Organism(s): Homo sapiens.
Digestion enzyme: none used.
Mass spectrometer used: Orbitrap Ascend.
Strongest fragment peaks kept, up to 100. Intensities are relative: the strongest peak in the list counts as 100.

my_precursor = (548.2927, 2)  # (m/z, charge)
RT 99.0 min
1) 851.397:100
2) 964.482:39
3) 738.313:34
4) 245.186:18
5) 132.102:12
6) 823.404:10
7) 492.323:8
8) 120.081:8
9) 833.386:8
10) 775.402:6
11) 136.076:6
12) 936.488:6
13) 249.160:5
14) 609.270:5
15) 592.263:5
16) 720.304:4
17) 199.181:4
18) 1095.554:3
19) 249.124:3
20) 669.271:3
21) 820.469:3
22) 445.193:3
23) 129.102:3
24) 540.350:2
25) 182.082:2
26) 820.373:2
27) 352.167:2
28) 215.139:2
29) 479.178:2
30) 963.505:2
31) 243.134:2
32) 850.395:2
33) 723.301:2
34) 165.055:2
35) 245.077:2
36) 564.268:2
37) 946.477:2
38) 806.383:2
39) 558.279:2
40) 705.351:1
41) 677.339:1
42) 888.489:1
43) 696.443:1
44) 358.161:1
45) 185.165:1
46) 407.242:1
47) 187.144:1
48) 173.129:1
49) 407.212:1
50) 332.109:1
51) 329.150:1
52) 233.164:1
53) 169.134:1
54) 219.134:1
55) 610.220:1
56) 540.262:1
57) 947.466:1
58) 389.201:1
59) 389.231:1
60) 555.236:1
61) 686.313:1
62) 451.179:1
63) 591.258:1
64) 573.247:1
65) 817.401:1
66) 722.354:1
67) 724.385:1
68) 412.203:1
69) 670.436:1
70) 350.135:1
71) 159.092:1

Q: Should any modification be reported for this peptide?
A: No modification to report.

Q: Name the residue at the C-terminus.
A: Leucine or isoleucine, symbol L/I.

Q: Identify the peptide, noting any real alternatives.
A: KMFSDEILL, 0.99

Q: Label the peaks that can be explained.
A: 132.102 -> y1, 245.186 -> y2, 407.212 -> b3, 609.270 -> b5, 738.313 -> b6, 851.397 -> b7, 964.482 -> b8, 389.201 -> b3-18, 591.258 -> b5-18, 720.304 -> b6-18, 833.386 -> b7-18, 946.477 -> b8-18, 823.404 -> a7, 936.488 -> a8, 215.139 -> internal EI-28, 243.134 -> internal EI, 245.077 -> internal DE, 332.109 -> internal SDE, 350.135 -> internal FSD, 358.161 -> internal DEI, 445.193 -> internal SDEI, 479.178 -> internal FSDE, 120.081 -> imm(F)

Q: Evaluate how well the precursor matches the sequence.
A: Theory gives m/z 548.2914; the error is then +2.4 ppm.

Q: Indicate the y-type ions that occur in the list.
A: y1 and y2.

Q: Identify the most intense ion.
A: The peak at m/z 851.397 is b7: the first 7 residues (KMFSDEI), charge 1+.

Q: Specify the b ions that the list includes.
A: b3, b5, b6, b7 and b8.